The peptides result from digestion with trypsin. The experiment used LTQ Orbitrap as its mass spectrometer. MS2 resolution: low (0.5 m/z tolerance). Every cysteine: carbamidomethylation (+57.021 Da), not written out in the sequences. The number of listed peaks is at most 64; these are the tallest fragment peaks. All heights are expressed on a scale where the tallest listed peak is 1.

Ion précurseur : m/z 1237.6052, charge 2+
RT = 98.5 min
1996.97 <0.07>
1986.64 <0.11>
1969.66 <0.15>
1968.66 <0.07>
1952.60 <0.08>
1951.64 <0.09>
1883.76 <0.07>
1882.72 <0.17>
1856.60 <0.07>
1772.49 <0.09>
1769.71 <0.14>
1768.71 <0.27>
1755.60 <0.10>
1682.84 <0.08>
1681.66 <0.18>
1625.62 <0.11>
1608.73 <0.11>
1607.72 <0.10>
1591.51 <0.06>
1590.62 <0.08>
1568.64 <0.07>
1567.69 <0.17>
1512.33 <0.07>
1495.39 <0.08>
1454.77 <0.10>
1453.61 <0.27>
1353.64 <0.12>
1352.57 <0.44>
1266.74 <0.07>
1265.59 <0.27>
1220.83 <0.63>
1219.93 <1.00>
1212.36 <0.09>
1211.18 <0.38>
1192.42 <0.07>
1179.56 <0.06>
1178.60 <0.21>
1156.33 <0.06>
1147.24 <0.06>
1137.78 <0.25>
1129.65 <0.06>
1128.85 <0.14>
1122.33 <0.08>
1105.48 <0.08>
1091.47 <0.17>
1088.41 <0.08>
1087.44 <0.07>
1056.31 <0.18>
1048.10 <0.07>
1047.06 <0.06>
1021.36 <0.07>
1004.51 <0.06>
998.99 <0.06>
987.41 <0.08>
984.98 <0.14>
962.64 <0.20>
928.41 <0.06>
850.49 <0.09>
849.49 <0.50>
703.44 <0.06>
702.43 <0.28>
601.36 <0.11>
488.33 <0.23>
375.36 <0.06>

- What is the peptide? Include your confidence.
  - ISYNNNSNNTSSSEIFTLLVEK | 99%

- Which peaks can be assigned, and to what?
  488.33,y4
601.36,y5
702.43,y6
703.44,y6 M+1
849.49,y7
850.49,y7 M+1
962.64,y8
998.99,y18²⁺
1004.51,b9-NH3
1021.36,b9
1047.06,y19-H2O²⁺
1056.31,y19²⁺
1091.47,y9
1105.48,b10-NH3
1122.33,b10
1137.78,y20²⁺
1178.60,y10
1179.56,y10 M+1
1192.42,b11-NH3
1265.59,y11
1266.74,y11 M+1
1352.57,y12
1353.64,y12 M+1
1453.61,y13
1454.77,y13 M+1
1495.39,b14-NH3
1512.33,b14
1567.69,y14
1568.64,y14 M+1
1607.72,b15-H2O
1608.73,b15-NH3
1625.62,b15
1681.66,y15
1682.84,y15 M+1
1755.60,b16-NH3
1768.71,y16
1769.71,y16 M+1
1772.49,b16
1856.60,b17-NH3
1882.72,y17
1883.76,y17 M+1
1968.66,b18-H2O
1969.66,b18-NH3
1986.64,b18
1996.97,y18